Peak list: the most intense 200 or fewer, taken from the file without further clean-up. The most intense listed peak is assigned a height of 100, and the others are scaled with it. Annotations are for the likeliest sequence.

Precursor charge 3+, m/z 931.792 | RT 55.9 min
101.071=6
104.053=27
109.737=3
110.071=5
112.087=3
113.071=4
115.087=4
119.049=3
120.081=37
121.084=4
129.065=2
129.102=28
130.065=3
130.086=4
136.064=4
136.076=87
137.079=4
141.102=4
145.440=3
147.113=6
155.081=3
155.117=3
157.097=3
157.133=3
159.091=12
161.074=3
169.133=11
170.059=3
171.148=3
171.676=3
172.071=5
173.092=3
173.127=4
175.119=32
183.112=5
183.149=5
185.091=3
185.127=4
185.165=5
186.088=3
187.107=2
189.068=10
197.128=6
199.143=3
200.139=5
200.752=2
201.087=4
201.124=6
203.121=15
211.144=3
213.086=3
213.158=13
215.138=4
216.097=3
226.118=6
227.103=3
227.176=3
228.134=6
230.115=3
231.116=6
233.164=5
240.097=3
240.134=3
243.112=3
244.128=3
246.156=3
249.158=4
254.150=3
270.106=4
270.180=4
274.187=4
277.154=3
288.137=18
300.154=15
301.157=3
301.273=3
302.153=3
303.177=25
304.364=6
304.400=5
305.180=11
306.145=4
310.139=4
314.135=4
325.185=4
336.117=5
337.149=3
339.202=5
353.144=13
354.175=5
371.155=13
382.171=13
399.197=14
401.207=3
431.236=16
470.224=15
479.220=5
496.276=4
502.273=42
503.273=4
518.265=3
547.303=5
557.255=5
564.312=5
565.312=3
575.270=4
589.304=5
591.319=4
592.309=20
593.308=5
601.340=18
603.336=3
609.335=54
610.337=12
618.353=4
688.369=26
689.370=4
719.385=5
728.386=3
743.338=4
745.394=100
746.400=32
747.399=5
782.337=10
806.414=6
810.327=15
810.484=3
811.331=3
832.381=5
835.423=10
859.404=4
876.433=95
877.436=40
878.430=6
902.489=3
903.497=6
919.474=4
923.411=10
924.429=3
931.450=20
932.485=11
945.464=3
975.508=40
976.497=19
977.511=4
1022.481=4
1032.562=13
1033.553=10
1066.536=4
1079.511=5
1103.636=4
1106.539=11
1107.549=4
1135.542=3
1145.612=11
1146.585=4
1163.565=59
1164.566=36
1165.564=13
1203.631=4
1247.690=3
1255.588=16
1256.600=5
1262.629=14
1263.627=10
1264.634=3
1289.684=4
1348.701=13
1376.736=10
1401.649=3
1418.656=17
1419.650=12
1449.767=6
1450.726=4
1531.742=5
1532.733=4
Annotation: 101.071 a1, 104.053 immonium M, 112.087 immonium R-NH3, 120.081 immonium F, 121.084 immonium F isotope, 129.065 int. GA, 129.102 int. VG-CO, 136.076 immonium Y, 137.079 immonium Y isotope, 157.097 int. VG, 161.074 int. GM-CO, 172.071 int. GN, 175.119 y1, 183.149 int. PL-CO, 185.165 int. LV-CO, 186.088 int. QG, 187.107 int. SV, 189.068 int. GM, 200.139 a2, 203.121 int. MV-CO, 211.144 int. PL, 213.158 int. LV, 226.118 int. GSV-H2O, 227.103 int. PE, 228.134 b2, 231.116 int. MV, 244.128 int. GSV, 246.156 y2, 249.158 int. YL-CO, 270.180 int. LVG, 277.154 int. YL, 288.137 int. VGM, 303.177 y3, 325.185 int. NPL, 336.117 int. N[Deamidated]GY, 382.171 b4-NH3, 399.197 b4, 431.236 y4, 479.220 b5-NH3, 502.273 y5, 503.273 y5 isotope, 591.319 b6-H2O, 592.309 b6-NH3, 593.308 b6-NH3 isotope, 601.340 y6, 609.335 b6, 610.337 b6 isotope, 688.369 y7, 689.370 y7 isotope, 745.394 y8, 746.400 y8 isotope, 747.399 y8 2nd isotope, 835.423 b8, 859.404 y9-NH3, 876.433 y9, 877.436 y9 isotope, 975.508 y10, 1106.539 y11, 1107.549 y11 isotope, 1163.565 y12, 1164.566 y12 isotope, 1165.564 y12 2nd isotope, 1255.588 b12, 1256.600 b12 isotope, 1262.629 y13, 1263.627 y13 isotope, 1264.634 y13 2nd isotope, 1418.656 b13, 1419.650 b13 isotope, 1531.742 b14, 1532.733 b14 isotope
Proposed peptide: QVGNPLPETFN[Deamidated]GYLVGMVMGSVAQGAR
Est. probability: 0.95
Theoretical neutral mass: 2792.3626 Da
Residues the ladder does not order: Q1-V2, G3-N4, P5-L6, P7-E8, T9-G12

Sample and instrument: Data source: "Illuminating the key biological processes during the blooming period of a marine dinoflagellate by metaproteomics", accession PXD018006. Taxon: Prorocentrum donghaiense. Metaproteomic comparison of field-collected cells of the bloom-forming marine dinoflagellate Prorocentrum donghaiense at non-bloom, mid-bloom and late-bloom stages, asking how high biomass growth is sustained under low CO2 and inorganic nutrients. The deposited runs appear to be high-pH fractions of peptide samples. Recorded for this sample: material: cells (field phytoplankton); setting: coastal sea, dinoflagellate bloom area; extract: tryptic peptides, high-pH reversed-phase fraction. The enzyme used for digestion was trypsin. Measured on Q Exactive HF (HCD).